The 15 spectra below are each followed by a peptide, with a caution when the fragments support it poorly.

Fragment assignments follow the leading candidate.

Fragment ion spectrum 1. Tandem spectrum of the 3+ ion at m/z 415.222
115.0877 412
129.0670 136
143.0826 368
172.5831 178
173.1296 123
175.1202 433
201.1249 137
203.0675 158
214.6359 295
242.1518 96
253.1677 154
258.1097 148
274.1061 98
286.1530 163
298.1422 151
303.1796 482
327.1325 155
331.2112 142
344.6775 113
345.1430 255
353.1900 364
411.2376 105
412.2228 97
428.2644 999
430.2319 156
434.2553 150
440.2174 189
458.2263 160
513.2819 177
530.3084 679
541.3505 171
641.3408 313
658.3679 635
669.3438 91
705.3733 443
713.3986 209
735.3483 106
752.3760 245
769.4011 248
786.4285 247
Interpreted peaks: y1+ 175.1202, y2+ 303.1796, y4+ 530.3084, y5+ 658.3679, y6+ 786.4285, b2+ 143.0826, b3+ 258.1097, b4+ 345.1430, b5+ 458.2263, y2-NH3+ 286.1530, y4-NH3+ 513.2819, y5-NH3+ 641.3408, y6-NH3+ 769.4011, b4-H2O+ 327.1325, b5-H2O+ 440.2174, a2+ 115.0877, a5+ 430.2319, SL-CO internal 173.1296, SL internal 201.1249, DS internal 203.0675, LQ internal 242.1518, ADS internal 274.1061
Matches:
#1 AADSLQQNLQR, 0.99

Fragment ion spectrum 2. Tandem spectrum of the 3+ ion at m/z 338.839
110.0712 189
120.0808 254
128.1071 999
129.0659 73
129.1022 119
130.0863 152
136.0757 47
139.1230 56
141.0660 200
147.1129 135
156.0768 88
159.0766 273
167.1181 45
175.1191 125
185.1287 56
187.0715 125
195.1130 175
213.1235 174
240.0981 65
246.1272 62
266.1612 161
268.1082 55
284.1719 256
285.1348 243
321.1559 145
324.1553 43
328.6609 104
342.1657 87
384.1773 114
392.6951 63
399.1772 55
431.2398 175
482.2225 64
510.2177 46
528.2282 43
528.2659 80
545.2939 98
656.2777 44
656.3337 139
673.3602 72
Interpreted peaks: y1+ 147.1129, y2+ 284.1719, y3+ 431.2398, b2+ 213.1235, b3+ 342.1657, y1-H2O+ 129.1022, y1-NH3+ 130.0863, y2-H2O+ 266.1612, y5-NH3++ 328.6609, y6-H2O++ 392.6951, b2-H2O+ 195.1130, b3-H2O+ 324.1553, a1+ 128.1071, a2+ 185.1287, GE-CO internal 159.0766, GE internal 187.0715, FH internal 285.1348, NFH internal 399.1772, H immonium 110.0712, F immonium 120.0808
Matches:
#1 [Acetyl]-LGEQNFHK, 0.99

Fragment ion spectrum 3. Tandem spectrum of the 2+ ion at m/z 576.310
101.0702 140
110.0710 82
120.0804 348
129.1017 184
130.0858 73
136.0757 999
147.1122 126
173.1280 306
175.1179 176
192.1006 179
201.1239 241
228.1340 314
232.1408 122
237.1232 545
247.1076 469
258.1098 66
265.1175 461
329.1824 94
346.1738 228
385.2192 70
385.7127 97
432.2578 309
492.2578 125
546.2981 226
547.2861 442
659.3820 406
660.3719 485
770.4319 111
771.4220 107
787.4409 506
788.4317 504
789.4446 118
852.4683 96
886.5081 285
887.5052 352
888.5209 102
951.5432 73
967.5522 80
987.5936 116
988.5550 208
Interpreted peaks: y1+ 175.1179, y2+ 232.1408, y4+ 432.2578, y5+ 547.2861, y6+ 660.3719, y7+ 788.4317, y8+ 887.5052, y9+ 988.5550, b2+ 265.1175, y7-H2O++ 385.7127, b2-H2O+ 247.1076, b3-H2O+ 346.1738, a2+ 237.1232, TV-CO internal 173.1280, TV internal 201.1239, VQ internal 228.1340, TVQ internal 329.1824, Q immonium 101.0702, Y immonium 136.0757
Matches:
#1 YTVQIN[Deamidated]SIGR, 0.60
#2 YTVQ[Deamidated]INSIGR, 0.25
#3 YTVQINSIGR as its M+1 isotope, 0.05

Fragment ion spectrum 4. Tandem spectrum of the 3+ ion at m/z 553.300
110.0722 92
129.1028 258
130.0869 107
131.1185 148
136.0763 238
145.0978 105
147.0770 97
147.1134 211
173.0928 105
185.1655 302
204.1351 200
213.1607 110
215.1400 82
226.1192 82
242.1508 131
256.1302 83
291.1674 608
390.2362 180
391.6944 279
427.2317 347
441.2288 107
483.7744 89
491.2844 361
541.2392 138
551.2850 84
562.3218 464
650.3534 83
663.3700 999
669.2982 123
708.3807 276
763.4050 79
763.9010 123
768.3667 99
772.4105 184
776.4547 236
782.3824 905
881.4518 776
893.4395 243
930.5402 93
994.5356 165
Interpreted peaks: y1+ 147.1134, y2+ 204.1351, y3+ 291.1674, y4+ 390.2362, y5+ 491.2844, y6+ 562.3218, y7+ 663.3700, y8+ 776.4547, y14++ 708.3807, y15++ 772.4105, b2+ 242.1508, b7+ 782.3824, b7++ 391.6944, b8+ 881.4518, b8++ 441.2288, b9+ 994.5356, y1-H2O+ 129.1028, y1-NH3+ 130.0869, y15-H2O++ 763.4050, y15-NH3++ 763.9010, TA-CO internal 145.0978, TA internal 173.0928, VL-CO internal 185.1655, VL internal 213.1607, LT internal 215.1400
Matches:
#1 LQDRGPDVLTATVSGK as its M+1 isotope, 0.90

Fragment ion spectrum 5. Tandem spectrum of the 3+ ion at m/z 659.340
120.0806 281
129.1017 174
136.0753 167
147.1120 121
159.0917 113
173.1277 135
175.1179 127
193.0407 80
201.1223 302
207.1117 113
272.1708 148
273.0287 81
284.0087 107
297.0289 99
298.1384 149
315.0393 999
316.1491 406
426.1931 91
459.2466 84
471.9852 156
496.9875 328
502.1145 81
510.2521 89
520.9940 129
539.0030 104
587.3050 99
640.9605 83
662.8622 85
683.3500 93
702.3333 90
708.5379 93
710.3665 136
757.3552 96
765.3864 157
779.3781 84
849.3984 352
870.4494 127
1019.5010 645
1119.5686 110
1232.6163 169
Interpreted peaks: y1+ 175.1179, y3+ 459.2466, y4+ 587.3050, y5+ 702.3333, y6+ 849.3984, y8+ 1019.5010, y8++ 510.2521, y10+ 1232.6163, b2+ 201.1223, b3+ 316.1491, y13-NH3++ 765.3864, b3-H2O+ 298.1384, a2+ 173.1277, F immonium 120.0806
Matches:
#1 LSDLQSVNVGLFDQHFR as its M+1 isotope, 0.90

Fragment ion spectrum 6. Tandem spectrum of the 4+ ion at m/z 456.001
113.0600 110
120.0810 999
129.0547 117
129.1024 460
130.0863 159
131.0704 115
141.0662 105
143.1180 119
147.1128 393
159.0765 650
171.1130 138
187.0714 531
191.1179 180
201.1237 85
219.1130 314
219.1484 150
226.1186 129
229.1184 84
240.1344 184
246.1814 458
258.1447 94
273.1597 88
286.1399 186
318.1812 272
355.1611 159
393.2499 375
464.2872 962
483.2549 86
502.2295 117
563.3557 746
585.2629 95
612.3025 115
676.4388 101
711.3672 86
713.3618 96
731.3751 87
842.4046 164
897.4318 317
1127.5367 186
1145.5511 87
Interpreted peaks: y1+ 147.1128, y2+ 246.1814, y3+ 393.2499, y4+ 464.2872, y5+ 563.3557, y6+ 676.4388, b2+ 187.0714, b3+ 286.1399, b8+ 897.4318, b10+ 1145.5511, y1-H2O+ 129.1024, y1-NH3+ 130.0863, b10-H2O+ 1127.5367, a2+ 159.0765, a3+ 258.1447, AV-CO internal 143.1180, AV internal 171.1130, AF-CO internal 191.1179, VE-CO internal 201.1237, AF internal 219.1130, PQ internal 226.1186, VE internal 229.1184, VAF internal 318.1812, PQE internal 355.1611, EKPQ internal 483.2549, PQEF internal 502.2295, F immonium 120.0810
Matches:
#1 DAVEKPQEFTIVAFVK, 0.99

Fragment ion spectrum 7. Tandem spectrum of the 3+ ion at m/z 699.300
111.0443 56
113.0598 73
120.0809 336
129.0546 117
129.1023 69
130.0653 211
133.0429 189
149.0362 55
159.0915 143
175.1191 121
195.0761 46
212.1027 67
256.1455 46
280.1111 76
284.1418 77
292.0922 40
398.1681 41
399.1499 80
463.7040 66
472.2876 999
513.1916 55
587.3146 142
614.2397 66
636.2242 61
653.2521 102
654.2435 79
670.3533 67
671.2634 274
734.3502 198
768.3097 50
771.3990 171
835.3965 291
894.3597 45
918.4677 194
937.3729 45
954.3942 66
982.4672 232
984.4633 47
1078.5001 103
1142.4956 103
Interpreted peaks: y1+ 175.1191, y4+ 472.2876, y5+ 587.3146, y6+ 734.3502, y7+ 835.3965, y8+ 982.4672, y9+ 1142.4956, b2+ 212.1027, b4+ 398.1681, b5+ 513.1916, b6+ 614.2397, b7+ 671.2634, b8+ 768.3097, b9+ 954.3942, y6-CH4SO+ 670.3533, y7-CH4SO+ 771.3990, y8-CH4SO+ 918.4677, y9-CH4SO+ 1078.5001, b2-NH3+ 195.0761, b7-H2O+ 653.2521, b9-NH3+ 937.3729, PW-CO internal 256.1455, PW internal 284.1418, PDAD internal 399.1499, F immonium 120.0809, C(cam) immonium 133.0429, W immonium 159.0915
Matches:
#1 NPDADTGPWC[Carbamidomethyl]FTM[Oxidation]DPSIR, 0.99

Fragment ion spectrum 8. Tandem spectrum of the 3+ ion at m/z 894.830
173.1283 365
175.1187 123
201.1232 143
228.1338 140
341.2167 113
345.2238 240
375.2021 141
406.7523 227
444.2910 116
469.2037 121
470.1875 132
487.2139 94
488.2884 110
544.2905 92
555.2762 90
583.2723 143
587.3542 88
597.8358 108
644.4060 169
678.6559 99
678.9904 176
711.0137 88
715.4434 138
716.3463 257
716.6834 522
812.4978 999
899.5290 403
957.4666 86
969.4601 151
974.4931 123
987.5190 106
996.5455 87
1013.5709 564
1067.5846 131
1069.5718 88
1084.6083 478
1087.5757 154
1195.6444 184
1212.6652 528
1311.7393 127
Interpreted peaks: y1+ 175.1187, y3+ 345.2238, y4+ 444.2910, y6+ 644.4060, y7+ 715.4434, y8+ 812.4978, y8++ 406.7523, y9+ 899.5290, y10+ 1013.5709, y11+ 1084.6083, y12+ 1212.6652, y13+ 1311.7393, y10-NH3+ 996.5455, y11-NH3+ 1067.5846, y12-NH3+ 1195.6444, y12-H2O++ 597.8358, SI-CO internal 173.1283, SI internal 201.1232, VQ internal 228.1338, VQL internal 341.2167, FVQ internal 375.2021, IFVQ internal 488.2884
Matches:
#1 [Carbamyl]-LKSIDNGIFVQLVQANSPASLVGLR, 0.90

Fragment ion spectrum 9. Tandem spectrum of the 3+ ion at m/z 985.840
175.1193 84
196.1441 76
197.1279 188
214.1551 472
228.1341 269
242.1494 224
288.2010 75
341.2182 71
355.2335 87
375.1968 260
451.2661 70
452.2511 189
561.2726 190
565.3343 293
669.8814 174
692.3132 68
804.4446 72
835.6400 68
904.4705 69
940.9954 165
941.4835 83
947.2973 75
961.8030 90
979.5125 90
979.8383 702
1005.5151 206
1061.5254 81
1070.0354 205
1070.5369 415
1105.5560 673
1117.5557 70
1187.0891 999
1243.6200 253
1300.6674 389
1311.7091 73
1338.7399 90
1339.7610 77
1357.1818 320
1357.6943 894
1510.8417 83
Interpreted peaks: y1+ 175.1193, y11+ 1338.7399, y11++ 669.8814, y16++ 940.9954, y17++ 1005.5151, y18++ 1070.0354, y19++ 1105.5560, y20++ 1187.0891, y21++ 1243.6200, y22++ 1300.6674, y23++ 1357.1818, b2+ 242.1494, b3+ 355.2335, y18-NH3++ 1061.5254, b4-H2O+ 451.2661, b4-NH3+ 452.2511, b5-NH3+ 565.3343, a2+ 214.1551, p-H2O+++ 979.5125, p-NH3+++ 979.8383, LN internal 228.1341, ILN internal 341.2182, y18++ isotope 1070.5369, y23++ isotope 1357.6943
Matches:
#1 QILNLYAEENAIEDTIFYLGEALRR as its M+1 isotope, 0.65
#2 QILN[Deamidated]LYAEENAIEDTIFYLGEALRR, 0.20

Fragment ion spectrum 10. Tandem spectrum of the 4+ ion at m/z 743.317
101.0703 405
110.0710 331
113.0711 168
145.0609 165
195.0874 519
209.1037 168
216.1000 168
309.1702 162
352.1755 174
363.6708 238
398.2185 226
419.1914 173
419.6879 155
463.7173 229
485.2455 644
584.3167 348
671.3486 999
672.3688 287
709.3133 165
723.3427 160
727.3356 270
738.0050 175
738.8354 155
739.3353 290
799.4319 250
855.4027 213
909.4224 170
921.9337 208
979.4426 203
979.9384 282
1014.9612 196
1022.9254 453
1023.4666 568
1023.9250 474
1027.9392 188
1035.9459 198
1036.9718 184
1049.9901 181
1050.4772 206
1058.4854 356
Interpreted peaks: y4+ 398.2185, y5+ 485.2455, y6+ 584.3167, y7+ 671.3486, y20++ 1022.9254, b2+ 195.0874, b8++ 363.6708, b8-NH3+ 709.3133, b9-H2O++ 419.1914, Q immonium 101.0703, H immonium 110.0710
Matches:
#1 GHRGSSGSQ[Deamidated]ASDSEGHSENSDTQSVSGHGK, 0.25
#2 GHRGSSGSQASDSEGHSENSDTQSVSGHGK as its M+1 isotope, 0.20
#3 GHRGSSGSQASDSEGHSEN[Deamidated]SDTQSVSGHGK, 0.10
#4 none of these, 0.45

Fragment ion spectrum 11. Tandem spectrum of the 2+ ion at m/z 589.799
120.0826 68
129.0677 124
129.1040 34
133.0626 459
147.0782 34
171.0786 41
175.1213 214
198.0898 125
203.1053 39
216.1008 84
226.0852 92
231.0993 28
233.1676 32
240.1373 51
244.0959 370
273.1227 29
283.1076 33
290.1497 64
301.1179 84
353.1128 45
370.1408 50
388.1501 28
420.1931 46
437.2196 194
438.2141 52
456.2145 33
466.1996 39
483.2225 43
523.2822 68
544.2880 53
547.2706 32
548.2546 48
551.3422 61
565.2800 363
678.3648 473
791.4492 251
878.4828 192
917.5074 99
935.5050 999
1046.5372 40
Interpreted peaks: y1+ 175.1213, y2+ 290.1497, y3+ 437.2196, y4+ 565.2800, y5+ 678.3648, y6+ 791.4492, y7+ 878.4828, y8+ 935.5050, b2+ 244.0959, b3+ 301.1179, b4+ 388.1501, y3-NH3+ 420.1931, y4-H2O+ 547.2706, y4-NH3+ 548.2546, y9-NH3+ 1046.5372, y9-H2O++ 523.2822, b2-H2O+ 226.0852, b3-H2O+ 283.1076, b4-H2O+ 370.1408, b5-H2O+ 483.2225, a2+ 216.1008, a3+ 273.1227, F immonium 120.0826
Matches:
#1 N[Deamidated]QGSLLQFDR, 0.90
#2 NQ[Deamidated]GSLLQFDR, 0.10

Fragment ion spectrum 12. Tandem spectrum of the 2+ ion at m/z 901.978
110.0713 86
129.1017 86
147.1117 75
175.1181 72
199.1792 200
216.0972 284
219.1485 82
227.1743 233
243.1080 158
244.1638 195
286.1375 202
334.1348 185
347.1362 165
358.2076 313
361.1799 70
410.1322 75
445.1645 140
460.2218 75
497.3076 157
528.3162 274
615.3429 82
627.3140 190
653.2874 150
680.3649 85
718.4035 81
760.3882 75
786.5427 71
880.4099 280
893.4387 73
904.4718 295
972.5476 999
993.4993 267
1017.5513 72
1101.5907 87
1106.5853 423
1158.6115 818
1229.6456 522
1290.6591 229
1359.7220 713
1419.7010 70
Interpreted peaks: y1+ 147.1117, y2+ 244.1638, y3+ 358.2076, y5+ 528.3162, y9+ 972.5476, y10+ 1101.5907, y11+ 1158.6115, y12+ 1229.6456, b2+ 227.1743, y1-H2O+ 129.1017, b6-NH3+ 627.3140, a2+ 199.1792, TN internal 216.0972, TNM internal 347.1362, LTNM internal 460.2218
Matches:
#1 LLTNMAGEPYAIAVNPK as its M+1 isotope, 0.90

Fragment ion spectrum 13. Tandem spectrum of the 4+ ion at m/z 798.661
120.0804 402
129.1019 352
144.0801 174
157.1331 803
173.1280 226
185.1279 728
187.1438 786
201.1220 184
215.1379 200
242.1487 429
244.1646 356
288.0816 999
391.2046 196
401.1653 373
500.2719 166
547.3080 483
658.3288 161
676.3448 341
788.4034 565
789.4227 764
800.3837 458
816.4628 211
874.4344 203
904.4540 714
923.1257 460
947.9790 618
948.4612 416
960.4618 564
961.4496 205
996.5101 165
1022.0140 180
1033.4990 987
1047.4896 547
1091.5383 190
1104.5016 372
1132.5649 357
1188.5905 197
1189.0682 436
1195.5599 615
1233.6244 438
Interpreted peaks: y5+ 547.3080, y6+ 676.3448, y7+ 789.4227, y8+ 904.4540, y9+ 1033.4990, y10+ 1132.5649, y11+ 1233.6244, y21++ 1188.5905, b2+ 185.1279, b8+ 816.4628, y1-H2O+ 129.1019, y6-H2O+ 658.3288, b19-NH3++ 1022.0140, a2+ 157.1331, PGHV internal 391.2046, F immonium 120.0804
Matches:
#1 ALIQPGHVPEMANKFPDLTVEDLETDALK, 0.90

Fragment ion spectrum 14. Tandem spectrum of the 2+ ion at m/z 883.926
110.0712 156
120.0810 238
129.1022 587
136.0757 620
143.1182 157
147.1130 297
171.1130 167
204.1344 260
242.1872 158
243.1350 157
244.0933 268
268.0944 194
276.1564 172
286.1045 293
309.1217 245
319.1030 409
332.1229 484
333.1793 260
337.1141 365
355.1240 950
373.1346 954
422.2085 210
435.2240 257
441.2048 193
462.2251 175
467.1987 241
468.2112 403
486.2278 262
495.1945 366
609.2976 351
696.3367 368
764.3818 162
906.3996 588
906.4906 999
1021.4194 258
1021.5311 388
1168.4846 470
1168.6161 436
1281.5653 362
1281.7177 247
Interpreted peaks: y1+ 147.1130, y4+ 435.2240, b2+ 286.1045, b3+ 373.1346, b4+ 486.2278, y1-H2O+ 129.1022, b2-H2O+ 268.0944, b3-H2O+ 355.1240, b4-H2O+ 468.2112, F immonium 120.0810
Matches:
#1 [Acetyl]-ENSLLFDPLSSSSSNK, 0.90

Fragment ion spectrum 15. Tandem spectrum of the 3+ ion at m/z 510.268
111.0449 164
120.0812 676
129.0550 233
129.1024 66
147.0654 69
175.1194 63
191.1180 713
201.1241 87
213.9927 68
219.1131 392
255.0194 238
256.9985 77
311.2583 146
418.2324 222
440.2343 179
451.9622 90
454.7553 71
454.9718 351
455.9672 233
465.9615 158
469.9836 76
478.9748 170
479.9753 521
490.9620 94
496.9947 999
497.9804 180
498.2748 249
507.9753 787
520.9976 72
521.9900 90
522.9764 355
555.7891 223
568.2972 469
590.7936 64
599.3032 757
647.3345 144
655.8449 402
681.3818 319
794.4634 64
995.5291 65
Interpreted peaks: y1+ 175.1194, y3+ 440.2343, y4+ 568.2972, y5+ 681.3818, y6+ 794.4634, y7++ 454.7553, y8+ 995.5291, y8++ 498.2748, y9++ 555.7891, y10++ 599.3032, y11++ 655.8449, b2+ 219.1131, y10-NH3++ 590.7936, y11-NH3++ 647.3345, a2+ 191.1180, IS internal 201.1241, F immonium 120.0812
Matches:
#1 AFISN[Deamidated]SNLIQHQR, 0.99

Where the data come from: Organism of origin: Homo sapiens. The protease used was trypsin. The fragmentation method was HCD.